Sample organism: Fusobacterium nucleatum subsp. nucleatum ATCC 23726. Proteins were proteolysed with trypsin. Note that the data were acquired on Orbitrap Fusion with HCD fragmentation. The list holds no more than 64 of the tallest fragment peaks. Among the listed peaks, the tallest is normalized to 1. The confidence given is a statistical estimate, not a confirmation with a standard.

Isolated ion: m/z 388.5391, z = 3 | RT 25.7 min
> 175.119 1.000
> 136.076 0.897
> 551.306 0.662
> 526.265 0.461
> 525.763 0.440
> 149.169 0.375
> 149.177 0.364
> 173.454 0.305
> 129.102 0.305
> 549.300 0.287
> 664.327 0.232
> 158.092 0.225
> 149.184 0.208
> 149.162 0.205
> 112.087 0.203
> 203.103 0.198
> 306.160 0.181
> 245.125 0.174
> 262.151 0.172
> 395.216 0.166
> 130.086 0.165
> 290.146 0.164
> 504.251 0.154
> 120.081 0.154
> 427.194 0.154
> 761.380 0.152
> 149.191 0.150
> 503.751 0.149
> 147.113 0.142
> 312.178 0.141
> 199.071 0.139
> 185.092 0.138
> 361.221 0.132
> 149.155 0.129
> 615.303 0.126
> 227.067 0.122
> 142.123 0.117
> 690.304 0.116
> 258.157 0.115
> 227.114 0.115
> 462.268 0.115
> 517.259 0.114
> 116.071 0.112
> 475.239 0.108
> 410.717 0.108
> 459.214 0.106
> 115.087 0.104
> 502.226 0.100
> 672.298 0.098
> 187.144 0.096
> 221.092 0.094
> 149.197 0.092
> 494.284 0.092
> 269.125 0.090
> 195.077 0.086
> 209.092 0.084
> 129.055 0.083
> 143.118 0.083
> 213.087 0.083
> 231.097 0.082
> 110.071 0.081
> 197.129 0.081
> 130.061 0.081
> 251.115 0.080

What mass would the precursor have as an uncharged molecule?
The neutral mass is 1162.595 Da, from (m/z − 1.00728) × 3.

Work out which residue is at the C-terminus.
That is arginine (R).

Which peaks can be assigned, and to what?
y1+	175.119
y9++ M+1	526.265
y9++	525.763
y5+	549.300
y6+	664.327
y1-NH3+	158.092
immonium R-NH3	112.087
y2-NH3+	245.125
y2+	262.151
y3+	361.221
y4+	462.268
y8++	475.239
y7++	410.717
int TERD	502.226
a2+	187.144
b2-H2O+	197.129

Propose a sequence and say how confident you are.
ITERDSTVSR, probability 99%

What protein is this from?
Putative permease (yieG, D5RAC5), residues 10 to 19.

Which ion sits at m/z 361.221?
The identity of the m/z 361.221 peak is y3+: the last 3 residues (VSR), charge 1+.

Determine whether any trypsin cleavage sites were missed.
No cut occurred after R4, so the count is 1.

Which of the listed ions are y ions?
y1, y2, y3, y4, y5, y6, y7, y8 and y9.